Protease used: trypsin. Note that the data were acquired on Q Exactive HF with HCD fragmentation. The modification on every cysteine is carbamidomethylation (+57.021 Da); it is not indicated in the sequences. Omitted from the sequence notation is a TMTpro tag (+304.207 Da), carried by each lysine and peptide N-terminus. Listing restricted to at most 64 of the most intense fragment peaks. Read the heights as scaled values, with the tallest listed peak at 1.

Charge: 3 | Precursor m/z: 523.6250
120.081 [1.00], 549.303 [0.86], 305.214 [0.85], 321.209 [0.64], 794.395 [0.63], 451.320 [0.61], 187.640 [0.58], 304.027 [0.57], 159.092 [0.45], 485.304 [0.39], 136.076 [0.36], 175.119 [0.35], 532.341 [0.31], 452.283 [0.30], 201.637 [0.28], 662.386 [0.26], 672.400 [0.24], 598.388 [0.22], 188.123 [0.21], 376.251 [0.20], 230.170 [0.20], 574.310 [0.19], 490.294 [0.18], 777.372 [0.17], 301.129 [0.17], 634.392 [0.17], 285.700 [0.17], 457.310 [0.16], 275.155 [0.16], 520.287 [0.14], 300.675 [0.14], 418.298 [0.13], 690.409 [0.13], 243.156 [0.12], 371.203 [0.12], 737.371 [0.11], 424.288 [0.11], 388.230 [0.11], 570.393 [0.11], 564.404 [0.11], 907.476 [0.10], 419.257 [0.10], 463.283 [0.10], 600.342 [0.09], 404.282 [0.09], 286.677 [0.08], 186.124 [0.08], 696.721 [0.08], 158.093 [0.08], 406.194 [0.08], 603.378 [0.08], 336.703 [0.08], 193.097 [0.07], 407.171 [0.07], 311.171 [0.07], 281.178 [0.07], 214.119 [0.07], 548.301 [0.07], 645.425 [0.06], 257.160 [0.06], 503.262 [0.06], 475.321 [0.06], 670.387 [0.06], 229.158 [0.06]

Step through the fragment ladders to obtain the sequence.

Precursor (3+) at m/z 523.6250: neutral mass 1567.853 Da.

Starting from water plus a proton (19.018), the y series reads from the C-terminus:
y1 175.119: +156.101 = R
y3 388.230: +213.111 = possibly G + R, or N + V (order not shown)
y4 574.310: +186.080 = W
y5 737.371: +163.061 = Y
y6 794.395: +57.024 = G
y7 907.476: +113.081 = L/I
Subtract the last y ion from the whole peptide (MH+): 661.38 = a gap that this step does not resolve

b series | from N-terminus | start H+ (1.007):
b2 549.303: +548.296 = possibly D + E, or M(+15.99) + P, after taking off the terminal +304.21 (order not shown)
b3 662.386: +113.083 = L/I

Sequence with mass gaps: (548.296 Da)LLGYW(213.111 Da)R. Any L could be I.

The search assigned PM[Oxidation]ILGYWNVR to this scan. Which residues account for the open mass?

[TMTpro]-PM[Oxidation] accounts for the 548.296 gap (calc. 548.295).
NV accounts for the 213.111 gap (calc. 213.111).
The whole peptide comes to 1567.851 Da, against 1567.853 measured.

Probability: 0.99
Peak labels: 136.076 imm(Y), 158.093 y1-NH3, 159.092 imm(W), 175.119 y1, 257.160 y2-NH3, 305.214 tag ion, 371.203 y3-NH3, 388.230 y3, 407.171 GYW internal, 485.304 b2-CH4SO, 549.303 b2, 574.310 y4, 598.388 b3-CH4SO, 634.392 a3, 662.386 b3, 737.371 y5, 777.372 y6-NH3, 794.395 y6, 907.476 y7